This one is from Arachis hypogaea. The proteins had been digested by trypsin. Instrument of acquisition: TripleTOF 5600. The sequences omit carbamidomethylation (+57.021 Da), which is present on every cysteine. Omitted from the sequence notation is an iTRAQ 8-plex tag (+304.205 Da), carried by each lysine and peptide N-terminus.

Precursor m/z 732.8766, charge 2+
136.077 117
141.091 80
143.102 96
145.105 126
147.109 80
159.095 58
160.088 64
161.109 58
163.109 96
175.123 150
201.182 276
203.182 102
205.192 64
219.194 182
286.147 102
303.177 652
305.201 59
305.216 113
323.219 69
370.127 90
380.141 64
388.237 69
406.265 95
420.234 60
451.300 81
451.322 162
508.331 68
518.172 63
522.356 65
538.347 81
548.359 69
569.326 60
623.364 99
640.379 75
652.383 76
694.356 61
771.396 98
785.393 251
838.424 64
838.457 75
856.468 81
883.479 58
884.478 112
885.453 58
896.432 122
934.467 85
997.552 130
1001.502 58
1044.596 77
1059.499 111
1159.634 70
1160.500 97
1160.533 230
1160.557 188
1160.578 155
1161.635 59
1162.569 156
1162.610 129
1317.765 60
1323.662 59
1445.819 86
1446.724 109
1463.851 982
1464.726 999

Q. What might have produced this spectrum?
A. TYAMYLDQR
Reliability: high, 99%

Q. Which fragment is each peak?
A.
136.08,imm Y
286.15,y2-17
303.18,y2
305.22,whole tag
406.27,b1
569.33,b2
694.36,y5
771.40,b4
896.43,y7
934.47,b5
1059.50,y8
1162.57,b7

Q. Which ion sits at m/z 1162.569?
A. m/z: 1162.569 | Ion: b7 | Description: the first 7 residues (TYAMYLD), charge 1+

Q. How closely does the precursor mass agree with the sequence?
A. From the calculated m/z, 732.8766, an error of +0.1 ppm follows.